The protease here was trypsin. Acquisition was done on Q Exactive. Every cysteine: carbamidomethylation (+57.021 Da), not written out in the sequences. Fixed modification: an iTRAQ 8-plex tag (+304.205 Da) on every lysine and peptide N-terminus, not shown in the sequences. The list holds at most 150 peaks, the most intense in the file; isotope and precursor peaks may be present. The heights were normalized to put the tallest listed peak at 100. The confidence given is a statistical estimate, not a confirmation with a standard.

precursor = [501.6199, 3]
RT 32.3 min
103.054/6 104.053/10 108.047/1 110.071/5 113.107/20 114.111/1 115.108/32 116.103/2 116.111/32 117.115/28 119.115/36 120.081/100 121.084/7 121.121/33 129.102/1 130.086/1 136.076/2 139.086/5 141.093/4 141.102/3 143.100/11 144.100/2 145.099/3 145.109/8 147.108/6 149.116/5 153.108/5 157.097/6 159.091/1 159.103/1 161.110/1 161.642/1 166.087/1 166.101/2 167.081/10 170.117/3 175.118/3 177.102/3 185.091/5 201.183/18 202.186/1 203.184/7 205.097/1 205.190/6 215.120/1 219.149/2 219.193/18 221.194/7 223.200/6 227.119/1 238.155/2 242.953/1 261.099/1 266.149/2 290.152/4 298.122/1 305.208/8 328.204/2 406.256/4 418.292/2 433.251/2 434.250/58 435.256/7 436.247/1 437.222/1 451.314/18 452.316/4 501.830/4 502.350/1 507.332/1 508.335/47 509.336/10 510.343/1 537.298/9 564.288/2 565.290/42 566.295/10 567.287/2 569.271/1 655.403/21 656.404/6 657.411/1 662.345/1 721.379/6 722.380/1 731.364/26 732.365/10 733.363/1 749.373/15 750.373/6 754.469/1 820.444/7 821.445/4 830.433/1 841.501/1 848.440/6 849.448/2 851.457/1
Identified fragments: 434.25 (b1), 508.34 (y2), 565.29 (b2), 119.12 (reporter ion), 121.12 (reporter ion), 116.11 (reporter ion), 115.11 (reporter ion), 117.12 (reporter ion), 731.36 (b4-H2O), 655.40 (y3), 113.11 (reporter ion), 451.31 (y1), 749.37 (b4), 509.34 (y2 iso1), 732.37 (b4-H2O iso1), 566.30 (b2 iso1), 167.08 (internal PS-H2O), 104.05 (Imm-M), 537.30 (a2), 305.21 (tag ion), 820.44 (a5), 435.26 (b1 iso1), 750.37 (b4 iso1), 656.40 (y3 iso1), 157.10 (internal PS-CO), 721.38 (a4), 848.44 (b5), 185.09 (internal PS), 406.26 (a1), 821.45 (a5 iso1), 452.32 (y1 iso1), 177.10 (internal FG-CO), 328.20 (y3++), 849.45 (b5 iso1), 116.10 (reporter ion), 657.41 (y3 iso2), 841.50 (y5), 733.36 (b4-H2O iso2), 722.38 (a4 iso1), 205.10 (internal FG), 662.35 (b3), 510.34 (y2 iso2), 830.43 (b5-H2O), 754.47 (y4), 114.11 (reporter ion)
Best match: EMPSVFGK
Chance of being right: 99%
Other contenders: none found
Mods: only the fixed ones | Formula: C54[13C]14H111N15[15N]2O18S | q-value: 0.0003 | Observed mass: 1501.838 Da